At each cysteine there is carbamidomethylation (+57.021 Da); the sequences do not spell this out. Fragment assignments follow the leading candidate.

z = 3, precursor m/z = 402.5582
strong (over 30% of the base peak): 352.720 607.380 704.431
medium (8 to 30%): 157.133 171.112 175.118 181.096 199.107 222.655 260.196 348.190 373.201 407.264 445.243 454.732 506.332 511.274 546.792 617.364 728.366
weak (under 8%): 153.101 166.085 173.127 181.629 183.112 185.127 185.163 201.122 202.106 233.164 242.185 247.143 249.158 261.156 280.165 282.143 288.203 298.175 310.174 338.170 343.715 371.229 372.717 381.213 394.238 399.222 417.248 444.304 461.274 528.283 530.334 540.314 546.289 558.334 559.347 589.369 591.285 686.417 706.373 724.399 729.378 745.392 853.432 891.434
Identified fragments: 175.118 = y(1) | 444.304 = y(3) | 222.655 = y(3)²⁺ | 280.165 = y(4)²⁺ | 745.392 = y(6) | 373.201 = y(6)²⁺ | 454.732 = y(7)²⁺ | 511.274 = y(8)²⁺ | 546.792 = y(9)²⁺ | 185.127 = b(2) | 461.274 = b(4) | 728.366 = y(6)-NH3 | 891.434 = y(7)-NH3 | 157.133 = a(2) | 348.190 = int. ALY
Top hit: LALYGEDIRR - 99%
Mods: none
Molecular formula: C53H88N16O16
Calculated mass: 1204.6564 Da
Explained intensity: 27%
Cleavages seen: 7 of 9
Neutral mass: 1204.653 Da

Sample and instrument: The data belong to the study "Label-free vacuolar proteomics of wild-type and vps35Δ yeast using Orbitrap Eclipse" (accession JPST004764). Sample species: Saccharomyces cerevisiae. Conditions of this sample: strain: BY4741; material: isolated vacuoles; genotype: vps35 deletion; time: stationary phase. The protease used was trypsin. Fragmentation: HCD; instrument: Orbitrap Eclipse.